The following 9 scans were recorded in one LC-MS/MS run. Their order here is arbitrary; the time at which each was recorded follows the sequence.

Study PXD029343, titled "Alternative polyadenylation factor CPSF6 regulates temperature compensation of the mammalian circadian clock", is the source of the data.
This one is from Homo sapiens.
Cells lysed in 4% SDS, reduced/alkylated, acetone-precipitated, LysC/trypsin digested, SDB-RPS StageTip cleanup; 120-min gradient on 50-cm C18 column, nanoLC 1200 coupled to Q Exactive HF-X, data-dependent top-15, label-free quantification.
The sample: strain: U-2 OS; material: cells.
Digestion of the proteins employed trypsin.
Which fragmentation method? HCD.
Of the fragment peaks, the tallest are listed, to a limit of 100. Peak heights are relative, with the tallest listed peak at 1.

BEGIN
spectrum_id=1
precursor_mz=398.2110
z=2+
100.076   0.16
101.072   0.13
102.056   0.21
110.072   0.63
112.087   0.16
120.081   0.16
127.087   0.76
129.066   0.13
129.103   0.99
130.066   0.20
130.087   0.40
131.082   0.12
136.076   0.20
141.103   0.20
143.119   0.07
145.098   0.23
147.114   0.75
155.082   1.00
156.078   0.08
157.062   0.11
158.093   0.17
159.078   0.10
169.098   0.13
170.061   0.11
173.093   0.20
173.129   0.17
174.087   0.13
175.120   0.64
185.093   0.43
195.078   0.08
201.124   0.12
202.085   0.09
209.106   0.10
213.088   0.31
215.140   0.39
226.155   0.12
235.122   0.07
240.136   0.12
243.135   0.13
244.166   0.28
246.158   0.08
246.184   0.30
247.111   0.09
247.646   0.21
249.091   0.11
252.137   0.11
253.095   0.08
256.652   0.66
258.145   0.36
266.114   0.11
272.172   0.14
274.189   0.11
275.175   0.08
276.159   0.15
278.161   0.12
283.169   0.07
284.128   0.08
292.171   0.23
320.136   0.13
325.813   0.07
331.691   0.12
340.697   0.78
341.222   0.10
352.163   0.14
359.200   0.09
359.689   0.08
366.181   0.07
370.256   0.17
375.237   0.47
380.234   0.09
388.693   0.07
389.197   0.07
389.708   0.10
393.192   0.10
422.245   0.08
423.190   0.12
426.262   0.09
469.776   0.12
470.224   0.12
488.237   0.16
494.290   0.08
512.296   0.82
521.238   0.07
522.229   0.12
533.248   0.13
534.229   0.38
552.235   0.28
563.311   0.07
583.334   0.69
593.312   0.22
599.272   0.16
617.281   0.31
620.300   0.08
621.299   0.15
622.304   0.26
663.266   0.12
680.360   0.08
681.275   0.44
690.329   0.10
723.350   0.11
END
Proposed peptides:
* DPAHTVR (confidence 99%)
Assignments: {"y1": 175.120, "y2": 274.189, "y3": 375.237, "y4": 512.296, "y4^2": 256.652, "y5": 583.334, "y5^2": 292.171, "y6^2": 340.697, "b2": 213.088, "b3": 284.128, "b5": 522.229, "b6": 621.299, "y1-NH3": 158.093, "y4-H2O": 494.290, "y4-H2O^2": 247.646, "y6-H2O^2": 331.691, "b2-H2O": 195.078, "b3-H2O": 266.114, "a2": 185.093, "Imm-H": 110.072, "Imm-R-NH3": 112.087}
tR = 6.3 min

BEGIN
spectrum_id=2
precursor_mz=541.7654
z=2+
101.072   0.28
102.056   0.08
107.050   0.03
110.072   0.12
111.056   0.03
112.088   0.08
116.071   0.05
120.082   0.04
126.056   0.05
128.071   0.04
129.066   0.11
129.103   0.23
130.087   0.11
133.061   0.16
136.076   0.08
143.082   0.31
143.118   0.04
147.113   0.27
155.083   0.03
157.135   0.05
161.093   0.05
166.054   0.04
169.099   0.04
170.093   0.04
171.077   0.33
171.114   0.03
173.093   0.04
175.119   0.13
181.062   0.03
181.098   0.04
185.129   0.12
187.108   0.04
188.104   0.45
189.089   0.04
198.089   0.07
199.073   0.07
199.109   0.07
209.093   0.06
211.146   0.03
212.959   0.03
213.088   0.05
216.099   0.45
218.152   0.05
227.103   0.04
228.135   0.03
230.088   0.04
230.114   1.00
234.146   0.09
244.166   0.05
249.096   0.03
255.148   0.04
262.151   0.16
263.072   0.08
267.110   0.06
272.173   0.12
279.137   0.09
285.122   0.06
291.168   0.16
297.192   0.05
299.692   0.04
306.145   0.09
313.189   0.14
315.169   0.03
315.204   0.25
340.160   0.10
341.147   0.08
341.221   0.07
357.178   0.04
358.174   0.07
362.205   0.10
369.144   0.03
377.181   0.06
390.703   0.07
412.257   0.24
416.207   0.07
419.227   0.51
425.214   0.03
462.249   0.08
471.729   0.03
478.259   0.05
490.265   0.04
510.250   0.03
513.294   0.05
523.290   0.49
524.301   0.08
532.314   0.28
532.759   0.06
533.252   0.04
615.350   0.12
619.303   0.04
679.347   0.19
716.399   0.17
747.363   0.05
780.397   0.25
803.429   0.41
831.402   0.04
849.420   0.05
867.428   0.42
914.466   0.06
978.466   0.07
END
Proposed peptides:
* NTSTM[Oxidation]IGAGSK (confidence 99%)
Assignments: {"y1": 147.113, "y2": 234.146, "y3": 291.168, "y4": 362.205, "y5": 419.227, "y6": 532.314, "y7": 679.347, "y8": 780.397, "y8^2": 390.703, "y9": 867.428, "b2": 216.099, "y1-H2O": 129.103, "y1-NH3": 130.087, "y7-CH4SO": 615.350, "y8-CH4SO": 716.399, "y9-CH4SO": 803.429, "y9-H2O": 849.420, "y9-H2O^2": 425.214, "b2-H2O": 198.089, "b2-NH3": 199.073, "b3-H2O": 285.122, "a2": 188.104, "parent-H2O^2": 532.759, "parent-NH3^2": 533.252}
tR = 10.2 min

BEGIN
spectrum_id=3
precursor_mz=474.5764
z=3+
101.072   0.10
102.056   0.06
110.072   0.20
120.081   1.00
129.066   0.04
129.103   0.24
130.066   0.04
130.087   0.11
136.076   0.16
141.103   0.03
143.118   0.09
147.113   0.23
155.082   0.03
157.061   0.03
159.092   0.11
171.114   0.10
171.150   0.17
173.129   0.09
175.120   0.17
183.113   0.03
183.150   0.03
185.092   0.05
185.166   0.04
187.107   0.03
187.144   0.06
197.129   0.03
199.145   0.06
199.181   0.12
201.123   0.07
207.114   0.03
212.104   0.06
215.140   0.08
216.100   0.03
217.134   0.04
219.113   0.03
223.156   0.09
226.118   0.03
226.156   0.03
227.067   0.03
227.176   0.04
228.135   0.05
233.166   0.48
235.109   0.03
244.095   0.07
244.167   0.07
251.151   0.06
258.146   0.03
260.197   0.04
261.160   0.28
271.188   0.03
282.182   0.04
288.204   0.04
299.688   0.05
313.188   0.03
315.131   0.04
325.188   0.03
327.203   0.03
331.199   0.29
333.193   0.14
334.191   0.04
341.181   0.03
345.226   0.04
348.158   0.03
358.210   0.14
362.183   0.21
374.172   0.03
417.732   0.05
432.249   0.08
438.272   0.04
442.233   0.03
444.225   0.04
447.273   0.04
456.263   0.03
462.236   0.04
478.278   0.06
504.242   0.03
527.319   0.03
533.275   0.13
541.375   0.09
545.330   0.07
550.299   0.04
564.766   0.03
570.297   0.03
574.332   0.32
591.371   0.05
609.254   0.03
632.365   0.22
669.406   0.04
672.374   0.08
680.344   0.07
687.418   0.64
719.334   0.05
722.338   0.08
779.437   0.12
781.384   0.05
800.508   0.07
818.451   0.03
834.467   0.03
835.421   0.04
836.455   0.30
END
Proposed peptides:
* VVQDAQTFAEWK (confidence 99%)
Assignments: {"y1": 147.113, "y2": 333.193, "y3": 462.236, "y4": 533.275, "y5": 680.344, "y6": 781.384, "b2": 199.145, "b3": 327.203, "b4": 442.233, "y1-H2O": 129.103, "y1-NH3": 130.087, "y3-H2O": 444.225, "a2": 171.150, "internal QDA": 315.131, "internal FAE": 348.158, "Imm-Q": 101.072, "Imm-E": 102.056, "Imm-F": 120.081, "Imm-W": 159.092}
Likely also present: LGFSLTPSK (2+, m/z 475.27): b2 171.114, y3 331.199, y4 432.249, y5 545.330, y6 632.365, y7 779.437, y8 836.455
tR = 57.1 min

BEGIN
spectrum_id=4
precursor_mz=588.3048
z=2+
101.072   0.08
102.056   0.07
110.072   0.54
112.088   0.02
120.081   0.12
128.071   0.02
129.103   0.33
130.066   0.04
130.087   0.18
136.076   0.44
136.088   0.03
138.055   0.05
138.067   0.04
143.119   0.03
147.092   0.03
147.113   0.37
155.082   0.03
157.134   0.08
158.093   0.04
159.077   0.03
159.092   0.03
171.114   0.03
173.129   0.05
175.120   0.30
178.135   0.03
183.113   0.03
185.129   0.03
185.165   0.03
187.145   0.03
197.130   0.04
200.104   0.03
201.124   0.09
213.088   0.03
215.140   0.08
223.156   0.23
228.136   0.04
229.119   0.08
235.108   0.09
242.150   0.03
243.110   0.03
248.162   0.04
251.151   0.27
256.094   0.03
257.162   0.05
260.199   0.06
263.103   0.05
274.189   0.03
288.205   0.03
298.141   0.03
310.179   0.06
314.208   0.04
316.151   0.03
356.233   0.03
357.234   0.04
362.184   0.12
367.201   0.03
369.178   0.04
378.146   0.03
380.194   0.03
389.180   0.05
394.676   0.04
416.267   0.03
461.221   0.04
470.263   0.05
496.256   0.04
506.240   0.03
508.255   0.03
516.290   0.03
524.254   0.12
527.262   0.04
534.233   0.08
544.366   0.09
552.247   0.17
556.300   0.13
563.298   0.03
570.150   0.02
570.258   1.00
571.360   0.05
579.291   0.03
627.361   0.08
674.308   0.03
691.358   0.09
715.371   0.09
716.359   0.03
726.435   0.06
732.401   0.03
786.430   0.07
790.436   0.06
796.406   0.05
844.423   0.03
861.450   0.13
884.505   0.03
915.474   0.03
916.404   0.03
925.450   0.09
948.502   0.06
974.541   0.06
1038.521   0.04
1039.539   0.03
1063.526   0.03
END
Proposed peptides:
* HLEFM[Oxidation]NQLK (confidence 90%)
Assignments: {"y1": 147.113, "y2": 260.199, "y6": 796.406, "y7": 925.450, "b2": 251.151, "b3": 380.194, "b4": 527.262, "b6^2": 394.676, "b7": 916.404, "y1-H2O": 129.103, "y1-NH3": 130.087, "y7-CH4SO": 861.450, "y8-CH4SO": 974.541, "b3-H2O": 362.184, "b8-H2O^2": 506.240, "a2": 223.156, "parent-CH4SO^2": 556.300, "parent-H2O^2": 579.291, "Imm-Q": 101.072, "Imm-E": 102.056, "Imm-H": 110.072, "Imm-F": 120.081}
tR = 34.9 min

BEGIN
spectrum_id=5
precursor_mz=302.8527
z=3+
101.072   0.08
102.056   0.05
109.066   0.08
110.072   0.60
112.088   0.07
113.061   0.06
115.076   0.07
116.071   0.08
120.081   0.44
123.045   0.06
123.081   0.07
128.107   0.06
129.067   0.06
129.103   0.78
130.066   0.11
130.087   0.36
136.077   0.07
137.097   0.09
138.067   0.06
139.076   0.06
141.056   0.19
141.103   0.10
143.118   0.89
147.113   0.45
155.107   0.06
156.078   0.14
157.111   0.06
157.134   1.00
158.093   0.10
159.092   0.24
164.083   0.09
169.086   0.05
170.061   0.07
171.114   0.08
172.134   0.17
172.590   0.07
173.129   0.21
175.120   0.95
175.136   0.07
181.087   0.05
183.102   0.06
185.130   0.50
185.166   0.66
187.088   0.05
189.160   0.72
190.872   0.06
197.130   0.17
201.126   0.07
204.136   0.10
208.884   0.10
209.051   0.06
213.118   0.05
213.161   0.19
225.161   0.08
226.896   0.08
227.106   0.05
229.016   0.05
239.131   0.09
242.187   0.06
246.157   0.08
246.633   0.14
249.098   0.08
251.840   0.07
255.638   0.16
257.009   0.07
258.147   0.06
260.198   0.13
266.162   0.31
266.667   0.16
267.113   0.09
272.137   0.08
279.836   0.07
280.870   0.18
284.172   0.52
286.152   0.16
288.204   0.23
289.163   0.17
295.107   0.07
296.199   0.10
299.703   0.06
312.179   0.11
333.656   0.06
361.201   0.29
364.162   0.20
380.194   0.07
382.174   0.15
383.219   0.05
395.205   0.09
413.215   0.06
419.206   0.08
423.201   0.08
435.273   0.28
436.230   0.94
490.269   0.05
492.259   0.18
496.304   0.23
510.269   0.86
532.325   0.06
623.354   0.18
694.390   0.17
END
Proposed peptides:
* VLALPEHK (confidence 99%)
Assignments: {"y1": 147.113, "y2": 284.172, "y3": 413.215, "y4": 510.269, "y4^2": 255.638, "y5": 623.354, "y5^2": 312.179, "y6": 694.390, "b2": 213.161, "y1-H2O": 129.103, "y1-NH3": 130.087, "y2-H2O": 266.162, "y3-H2O": 395.205, "y4-H2O": 492.259, "y4-H2O^2": 246.633, "a2": 185.166, "internal PEH": 364.162, "Imm-E": 102.056, "Imm-H": 110.072}
tR = 28.3 min

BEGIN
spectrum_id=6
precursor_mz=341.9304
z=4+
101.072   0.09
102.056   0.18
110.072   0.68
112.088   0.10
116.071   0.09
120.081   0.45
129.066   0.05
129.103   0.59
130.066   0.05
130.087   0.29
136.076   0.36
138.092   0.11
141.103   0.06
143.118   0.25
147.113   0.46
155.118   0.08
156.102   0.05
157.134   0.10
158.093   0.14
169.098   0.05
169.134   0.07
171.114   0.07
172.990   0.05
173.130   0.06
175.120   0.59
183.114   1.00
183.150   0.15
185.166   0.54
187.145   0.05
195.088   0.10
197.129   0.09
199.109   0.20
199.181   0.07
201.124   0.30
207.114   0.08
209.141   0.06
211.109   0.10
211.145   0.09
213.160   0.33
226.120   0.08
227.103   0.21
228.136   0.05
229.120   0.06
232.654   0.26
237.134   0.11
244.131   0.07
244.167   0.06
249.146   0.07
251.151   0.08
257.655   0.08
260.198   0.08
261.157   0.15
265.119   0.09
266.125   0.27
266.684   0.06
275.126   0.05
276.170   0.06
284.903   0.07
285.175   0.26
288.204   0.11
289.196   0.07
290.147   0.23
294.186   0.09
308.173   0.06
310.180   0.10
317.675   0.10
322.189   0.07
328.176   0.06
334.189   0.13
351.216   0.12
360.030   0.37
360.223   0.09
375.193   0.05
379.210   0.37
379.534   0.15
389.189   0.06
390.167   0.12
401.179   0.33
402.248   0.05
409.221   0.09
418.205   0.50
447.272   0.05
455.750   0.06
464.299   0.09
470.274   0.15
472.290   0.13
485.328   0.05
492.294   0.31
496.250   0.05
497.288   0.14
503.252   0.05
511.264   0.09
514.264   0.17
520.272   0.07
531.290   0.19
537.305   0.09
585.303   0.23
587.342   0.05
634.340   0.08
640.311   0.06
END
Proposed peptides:
* EVPEYLHHVNK (confidence 99%)
Assignments: {"y1": 147.113, "y2": 261.157, "y3": 360.223, "y4": 497.288, "y4^2": 249.146, "y5": 634.340, "y5^2": 317.675, "y7^2": 455.750, "y8^2": 520.272, "y9^3": 379.534, "y9^4": 284.903, "b2": 229.120, "b8^2": 503.252, "y1-H2O": 129.103, "y1-NH3": 130.087, "y2-NH3": 244.131, "y8-H2O^2": 511.264, "b2-H2O": 211.109, "a1": 102.056, "a2": 201.124, "internal PEY": 390.167, "internal PEYLH": 640.311, "Imm-H": 110.072, "Imm-Y": 136.076}
tR = 24.7 min

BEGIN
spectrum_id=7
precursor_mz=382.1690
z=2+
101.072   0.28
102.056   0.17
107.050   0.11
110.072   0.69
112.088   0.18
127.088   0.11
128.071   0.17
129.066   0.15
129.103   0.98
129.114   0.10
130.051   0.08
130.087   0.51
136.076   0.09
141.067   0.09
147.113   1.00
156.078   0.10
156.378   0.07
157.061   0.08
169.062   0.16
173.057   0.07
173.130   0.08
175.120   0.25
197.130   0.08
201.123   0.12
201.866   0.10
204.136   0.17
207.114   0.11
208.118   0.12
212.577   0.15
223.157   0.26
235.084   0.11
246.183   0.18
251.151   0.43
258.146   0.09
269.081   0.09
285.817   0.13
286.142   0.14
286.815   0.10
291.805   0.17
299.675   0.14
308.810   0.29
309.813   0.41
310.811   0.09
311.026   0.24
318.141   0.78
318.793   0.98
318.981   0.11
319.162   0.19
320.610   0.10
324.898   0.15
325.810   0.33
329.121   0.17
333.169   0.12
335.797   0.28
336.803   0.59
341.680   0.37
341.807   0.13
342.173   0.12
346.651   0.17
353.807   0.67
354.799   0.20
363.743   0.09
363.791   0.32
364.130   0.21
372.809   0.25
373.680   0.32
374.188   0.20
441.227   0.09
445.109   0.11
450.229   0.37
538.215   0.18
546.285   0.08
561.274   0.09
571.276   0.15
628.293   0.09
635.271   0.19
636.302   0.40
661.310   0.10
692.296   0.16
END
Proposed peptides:
* AGPEM[Oxidation]DK (confidence 90%)
Assignments: {"y1": 147.113, "y4": 538.215, "y5": 635.271, "y5^2": 318.141, "y6": 692.296, "y6^2": 346.651, "b2": 129.066, "y1-H2O": 129.103, "y1-NH3": 130.087, "y5-CH4SO": 571.276, "y5-CH4SO^2": 286.142, "y6-CH4SO": 628.293, "a2": 101.072, "Imm-E": 102.056}
tR = 5.1 min

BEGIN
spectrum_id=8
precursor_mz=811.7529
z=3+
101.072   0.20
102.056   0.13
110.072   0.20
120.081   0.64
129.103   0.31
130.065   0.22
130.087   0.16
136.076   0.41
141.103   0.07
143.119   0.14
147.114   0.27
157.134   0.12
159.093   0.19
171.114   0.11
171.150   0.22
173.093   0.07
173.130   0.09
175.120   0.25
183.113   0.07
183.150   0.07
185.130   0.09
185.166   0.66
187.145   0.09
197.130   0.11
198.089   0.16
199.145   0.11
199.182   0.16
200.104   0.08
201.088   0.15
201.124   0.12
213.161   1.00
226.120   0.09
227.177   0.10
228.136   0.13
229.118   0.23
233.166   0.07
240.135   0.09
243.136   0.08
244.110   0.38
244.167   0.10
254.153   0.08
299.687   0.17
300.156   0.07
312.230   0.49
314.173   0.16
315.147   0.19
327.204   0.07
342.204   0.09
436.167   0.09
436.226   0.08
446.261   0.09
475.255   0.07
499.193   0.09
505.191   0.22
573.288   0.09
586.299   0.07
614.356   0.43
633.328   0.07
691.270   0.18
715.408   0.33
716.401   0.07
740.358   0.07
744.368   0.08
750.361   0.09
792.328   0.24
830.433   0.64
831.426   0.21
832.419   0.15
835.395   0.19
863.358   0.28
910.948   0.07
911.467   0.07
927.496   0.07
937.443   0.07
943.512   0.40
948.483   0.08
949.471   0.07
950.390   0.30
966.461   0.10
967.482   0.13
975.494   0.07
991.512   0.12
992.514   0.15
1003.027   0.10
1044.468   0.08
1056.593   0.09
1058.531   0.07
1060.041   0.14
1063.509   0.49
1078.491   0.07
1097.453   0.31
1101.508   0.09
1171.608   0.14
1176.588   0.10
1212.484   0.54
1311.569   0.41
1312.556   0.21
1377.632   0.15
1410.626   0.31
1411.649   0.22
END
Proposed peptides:
* GWAPPGPSPSSGALDLLDTPAGLEK (confidence 99%)
Assignments: {"y1": 147.114, "y4": 446.261, "y6": 614.356, "y7": 715.408, "y8": 830.433, "y9": 943.512, "y10": 1056.593, "y11": 1171.608, "y22^2": 1060.041, "b2": 244.110, "b3": 315.147, "b8": 750.361, "b12": 1078.491, "b15": 1377.632, "y1-H2O": 129.103, "y1-NH3": 130.087, "y21-NH3^2": 1003.027, "internal PAG": 226.120, "internal ALD": 300.156, "internal LDL": 342.204, "Imm-E": 102.056, "Imm-W": 159.093}
tR = 96.6 min

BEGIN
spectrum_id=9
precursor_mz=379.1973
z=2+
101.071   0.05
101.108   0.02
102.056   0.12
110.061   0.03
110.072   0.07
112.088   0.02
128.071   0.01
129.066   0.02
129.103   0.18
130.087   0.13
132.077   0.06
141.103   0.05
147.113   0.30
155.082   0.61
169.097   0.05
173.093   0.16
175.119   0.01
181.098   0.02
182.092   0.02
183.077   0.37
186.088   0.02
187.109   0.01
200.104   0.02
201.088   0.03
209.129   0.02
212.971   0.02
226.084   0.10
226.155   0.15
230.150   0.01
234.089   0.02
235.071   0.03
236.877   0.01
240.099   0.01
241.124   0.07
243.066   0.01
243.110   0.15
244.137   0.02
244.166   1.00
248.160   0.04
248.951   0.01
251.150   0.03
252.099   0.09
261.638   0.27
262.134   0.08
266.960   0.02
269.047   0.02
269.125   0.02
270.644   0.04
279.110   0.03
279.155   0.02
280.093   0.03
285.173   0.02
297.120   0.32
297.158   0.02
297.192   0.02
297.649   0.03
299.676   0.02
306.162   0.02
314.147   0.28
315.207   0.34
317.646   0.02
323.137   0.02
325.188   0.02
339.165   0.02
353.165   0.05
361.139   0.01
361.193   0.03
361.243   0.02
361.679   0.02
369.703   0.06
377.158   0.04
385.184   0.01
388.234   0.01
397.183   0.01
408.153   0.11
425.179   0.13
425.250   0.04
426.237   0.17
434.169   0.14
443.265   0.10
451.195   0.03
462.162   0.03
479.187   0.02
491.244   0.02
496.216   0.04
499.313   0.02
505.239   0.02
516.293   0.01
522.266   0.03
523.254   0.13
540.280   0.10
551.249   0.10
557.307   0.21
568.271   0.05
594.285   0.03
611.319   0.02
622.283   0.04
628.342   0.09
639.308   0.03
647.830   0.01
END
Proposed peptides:
* EANQAPK (confidence 99%)
Assignments: {"y1": 147.113, "y2": 244.166, "y3": 315.207, "y4": 443.265, "y5": 557.307, "y5^2": 279.155, "y6": 628.342, "b2": 201.088, "y1-H2O": 129.103, "y1-NH3": 130.087, "y2-H2O": 226.155, "y3-H2O": 297.192, "y4-H2O": 425.250, "y4-NH3": 426.237, "y5-NH3": 540.280, "y5-NH3^2": 270.644, "y6-NH3": 611.319, "y6-NH3^2": 306.162, "b2-H2O": 183.077, "b3-H2O": 297.120, "b4-H2O": 425.179, "b5-H2O": 496.216, "a1": 102.056, "a2": 173.093, "internal AP-CO": 141.103, "internal AP": 169.097, "internal AN": 186.088, "internal QA": 200.104, "internal NQ": 243.110, "internal QAP": 297.158, "internal ANQ": 314.147, "internal ANQA": 385.184, "Imm-Q": 101.071, "Imm-K": 101.108}
tR = 1.5 min